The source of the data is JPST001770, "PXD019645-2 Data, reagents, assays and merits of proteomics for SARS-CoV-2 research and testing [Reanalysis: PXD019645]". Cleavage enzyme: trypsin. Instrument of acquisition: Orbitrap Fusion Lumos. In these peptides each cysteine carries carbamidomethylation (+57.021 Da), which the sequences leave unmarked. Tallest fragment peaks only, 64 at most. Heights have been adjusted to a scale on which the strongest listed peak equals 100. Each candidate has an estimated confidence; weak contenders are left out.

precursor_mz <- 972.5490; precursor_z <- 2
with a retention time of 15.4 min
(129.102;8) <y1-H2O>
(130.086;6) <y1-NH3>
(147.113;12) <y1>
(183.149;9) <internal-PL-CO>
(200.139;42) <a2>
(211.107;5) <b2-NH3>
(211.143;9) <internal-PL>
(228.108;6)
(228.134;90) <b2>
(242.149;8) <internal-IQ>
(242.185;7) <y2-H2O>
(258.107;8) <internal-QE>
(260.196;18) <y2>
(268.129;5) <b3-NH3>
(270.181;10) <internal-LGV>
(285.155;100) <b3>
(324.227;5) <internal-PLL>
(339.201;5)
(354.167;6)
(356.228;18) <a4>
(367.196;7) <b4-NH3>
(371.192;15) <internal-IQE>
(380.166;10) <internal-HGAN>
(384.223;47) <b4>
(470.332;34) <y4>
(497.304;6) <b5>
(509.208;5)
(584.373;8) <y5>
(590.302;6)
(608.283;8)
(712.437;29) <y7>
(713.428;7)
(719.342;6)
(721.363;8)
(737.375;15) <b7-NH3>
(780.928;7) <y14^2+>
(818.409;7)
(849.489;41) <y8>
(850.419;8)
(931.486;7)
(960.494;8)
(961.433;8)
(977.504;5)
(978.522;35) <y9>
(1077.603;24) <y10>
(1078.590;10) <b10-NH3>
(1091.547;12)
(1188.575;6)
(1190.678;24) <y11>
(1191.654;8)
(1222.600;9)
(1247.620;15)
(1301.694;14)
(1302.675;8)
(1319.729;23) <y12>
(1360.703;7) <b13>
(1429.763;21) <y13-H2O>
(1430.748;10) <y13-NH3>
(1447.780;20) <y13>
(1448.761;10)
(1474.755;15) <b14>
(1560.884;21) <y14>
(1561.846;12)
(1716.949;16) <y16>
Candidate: NLGVIQELVEHGANPLLK
ID confidence: almost certain, 99%
Modified residues: none
Molecular formula: C87H146N24O26
Monoisotopic mass: 1943.0840 Da
Precursor error: -0.3 ppm
Cleavages seen: 14 of 17
Residues whose order the peaks leave open: N1-L2, G12-A13, P15-L16